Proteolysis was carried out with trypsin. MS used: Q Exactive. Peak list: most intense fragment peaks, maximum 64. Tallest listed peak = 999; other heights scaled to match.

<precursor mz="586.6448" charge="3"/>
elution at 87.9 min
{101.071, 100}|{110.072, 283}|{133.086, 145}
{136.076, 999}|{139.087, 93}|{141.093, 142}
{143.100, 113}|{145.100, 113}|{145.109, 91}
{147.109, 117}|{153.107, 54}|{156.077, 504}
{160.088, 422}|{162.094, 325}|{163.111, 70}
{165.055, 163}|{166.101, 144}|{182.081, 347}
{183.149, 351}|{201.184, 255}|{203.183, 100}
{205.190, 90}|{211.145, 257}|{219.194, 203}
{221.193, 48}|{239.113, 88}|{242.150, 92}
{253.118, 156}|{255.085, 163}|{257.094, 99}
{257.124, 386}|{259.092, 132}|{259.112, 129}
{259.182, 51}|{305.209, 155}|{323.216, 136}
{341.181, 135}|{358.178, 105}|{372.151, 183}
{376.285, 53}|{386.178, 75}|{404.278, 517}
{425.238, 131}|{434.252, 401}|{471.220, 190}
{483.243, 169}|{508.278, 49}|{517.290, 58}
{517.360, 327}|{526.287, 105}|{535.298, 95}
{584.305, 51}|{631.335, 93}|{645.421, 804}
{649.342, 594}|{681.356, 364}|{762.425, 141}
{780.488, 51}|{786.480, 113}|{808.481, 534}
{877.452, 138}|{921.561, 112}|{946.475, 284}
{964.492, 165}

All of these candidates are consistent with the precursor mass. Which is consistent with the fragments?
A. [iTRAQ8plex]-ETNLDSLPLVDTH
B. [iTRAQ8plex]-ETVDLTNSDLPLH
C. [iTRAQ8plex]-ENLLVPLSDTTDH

[iTRAQ8plex]-ETNLDSLPLVDTH, candidate A.

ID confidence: confident, 99%
Fragment annotation: 156.077 (y1 +H), 257.124 (y2 +T), 372.151 (y3 +D), 471.220 (y4 +V), 584.305 (y5 +L), 681.356 (y6 +P), 341.181 (y6++), 434.252 (b1 +[iTRAQ8plex]-E), 535.298 (b2 +T), 649.342 (b3 +N), 762.425 (b4 +L), 877.452 (b5 +D), 964.492 (b6 +S), 239.113 (y2-H2O), 517.290 (b2-H2O), 631.335 (b3-H2O), 946.475 (b6-H2O), 425.238 (internal PLVD), 526.287 (internal PLVDT), 110.072 (H immonium)